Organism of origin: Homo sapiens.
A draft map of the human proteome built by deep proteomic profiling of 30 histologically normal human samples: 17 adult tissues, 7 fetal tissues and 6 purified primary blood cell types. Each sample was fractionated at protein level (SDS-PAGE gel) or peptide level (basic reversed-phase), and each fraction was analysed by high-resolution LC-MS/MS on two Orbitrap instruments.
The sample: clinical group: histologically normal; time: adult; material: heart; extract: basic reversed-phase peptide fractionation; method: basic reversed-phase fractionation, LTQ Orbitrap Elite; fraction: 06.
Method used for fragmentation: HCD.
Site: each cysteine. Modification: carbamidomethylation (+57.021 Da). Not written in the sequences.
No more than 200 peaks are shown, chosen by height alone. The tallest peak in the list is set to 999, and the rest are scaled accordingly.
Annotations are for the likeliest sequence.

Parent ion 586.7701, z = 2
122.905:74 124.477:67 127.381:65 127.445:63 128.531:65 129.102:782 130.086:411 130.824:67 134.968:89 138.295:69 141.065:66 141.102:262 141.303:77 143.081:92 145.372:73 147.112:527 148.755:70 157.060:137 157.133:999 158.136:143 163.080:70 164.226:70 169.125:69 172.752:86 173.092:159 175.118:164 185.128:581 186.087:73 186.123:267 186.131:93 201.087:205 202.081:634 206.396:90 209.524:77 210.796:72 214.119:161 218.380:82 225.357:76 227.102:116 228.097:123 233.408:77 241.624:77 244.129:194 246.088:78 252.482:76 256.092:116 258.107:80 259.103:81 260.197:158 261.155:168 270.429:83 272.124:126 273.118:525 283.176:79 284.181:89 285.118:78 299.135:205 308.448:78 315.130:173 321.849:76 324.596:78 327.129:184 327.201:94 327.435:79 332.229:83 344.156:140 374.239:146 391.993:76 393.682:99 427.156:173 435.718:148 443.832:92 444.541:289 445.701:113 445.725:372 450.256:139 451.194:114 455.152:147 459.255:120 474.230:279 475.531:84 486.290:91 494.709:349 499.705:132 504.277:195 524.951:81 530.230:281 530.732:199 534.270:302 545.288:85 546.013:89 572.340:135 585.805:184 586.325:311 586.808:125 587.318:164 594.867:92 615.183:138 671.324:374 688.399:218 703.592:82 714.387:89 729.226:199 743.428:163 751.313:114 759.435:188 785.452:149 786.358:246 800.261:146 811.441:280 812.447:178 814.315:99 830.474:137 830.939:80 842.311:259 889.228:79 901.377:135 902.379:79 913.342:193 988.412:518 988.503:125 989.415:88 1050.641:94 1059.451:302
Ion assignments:
* 147.11 = y1
* 260.20 = y2
* 374.24 = y3
* 534.27 = y4
* 671.32 = y5
* 786.36 = y6
* 393.68 = y6^2+
* 901.38 = y7
* 451.19 = y7^2+
* 988.41 = y8
* 494.71 = y8^2+
* 1059.45 = y9
* 530.23 = y9^2+
* 185.13 = b2
* 913.34 = b8
* 129.10 = y1-H2O
* 130.09 = y1-NH3
* 157.13 = a2
* 455.15 = internal-SDDH
* 158.14 = a2 M+1
* 186.13 = b2 M+1
* 530.73 = y9^2+ M+1
* 902.38 = y7 M+1
* 989.42 = y8 M+1
ID: LASDDHCNLK
Certainty: 99%
Modifications: only the fixed ones | Formula: C47H77N15O18S | Error: -3.0 ppm | Explained intensity: 35% | Bonds covered: 9 of 9 | Protein: Myomesin-1 (MYOM1, P52179) | Species: Homo sapiens | Observed mass: 1171.526 Da